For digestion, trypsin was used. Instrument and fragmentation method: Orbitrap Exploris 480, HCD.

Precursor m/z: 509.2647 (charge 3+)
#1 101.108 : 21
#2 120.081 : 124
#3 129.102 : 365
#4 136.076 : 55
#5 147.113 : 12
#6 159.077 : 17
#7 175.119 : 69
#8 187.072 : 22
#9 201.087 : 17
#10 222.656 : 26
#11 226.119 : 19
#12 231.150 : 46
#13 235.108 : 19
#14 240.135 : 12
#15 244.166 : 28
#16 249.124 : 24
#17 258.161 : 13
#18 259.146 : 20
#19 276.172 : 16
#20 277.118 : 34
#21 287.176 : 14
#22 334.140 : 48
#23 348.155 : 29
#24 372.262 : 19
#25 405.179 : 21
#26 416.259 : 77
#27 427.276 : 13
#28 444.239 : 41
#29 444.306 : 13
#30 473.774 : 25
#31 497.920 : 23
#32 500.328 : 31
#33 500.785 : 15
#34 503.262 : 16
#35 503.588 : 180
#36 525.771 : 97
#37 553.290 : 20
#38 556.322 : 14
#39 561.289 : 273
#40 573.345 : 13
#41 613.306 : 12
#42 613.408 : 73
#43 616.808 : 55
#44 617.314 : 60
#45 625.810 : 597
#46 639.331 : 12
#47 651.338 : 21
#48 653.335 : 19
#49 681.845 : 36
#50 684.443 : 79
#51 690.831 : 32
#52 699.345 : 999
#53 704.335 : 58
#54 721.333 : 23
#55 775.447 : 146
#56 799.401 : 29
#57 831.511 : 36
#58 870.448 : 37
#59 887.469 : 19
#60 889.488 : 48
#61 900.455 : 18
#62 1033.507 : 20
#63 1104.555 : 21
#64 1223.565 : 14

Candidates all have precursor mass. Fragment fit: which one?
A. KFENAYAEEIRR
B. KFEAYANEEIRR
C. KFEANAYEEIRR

Answer B: KFEAYANEEIRR. Counting the matched b and y ions gives 9 for A, 12 for B and 10 for C.

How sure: secure
Peak assignments: 101.11 -> a1; 120.08 -> immonium F; 136.08 -> immonium Y; 175.12 -> y1; 201.09 -> int. EA; 222.66 -> y3++; 235.11 -> int. AY; 249.12 -> int. FE-CO; 258.16 -> b2-H2O; 259.15 -> b2-NH3; 276.17 -> b2; 277.12 -> int. FE; 287.18 -> y4++; 348.16 -> int. FEA; 427.28 -> y3-NH3; 444.24 -> y7++; 444.31 -> y3; 503.26 -> precursor-H2O+++; 503.59 -> precursor-NH3+++; 525.77 -> y8++; 556.32 -> y4-NH3; 561.29 -> y9++; 573.35 -> y4; 616.81 -> y10-H2O++; 617.31 -> y10-H2O++ iso1; 625.81 -> y10++; 690.83 -> y11-NH3++; 699.35 -> y11++; 799.40 -> y6-NH3; 870.45 -> y7-NH3; 887.47 -> y7; 1033.51 -> y8-NH3
Likely co-fragmented peptide: ADFAIQKPK/2 at m/z 509.29, with 147.11 -> y1; 187.07 -> b2; 244.17 -> y2; 334.14 -> b3; 372.26 -> y3; 405.18 -> b4; 613.41 -> y5; 684.44 -> y6; 831.51 -> y7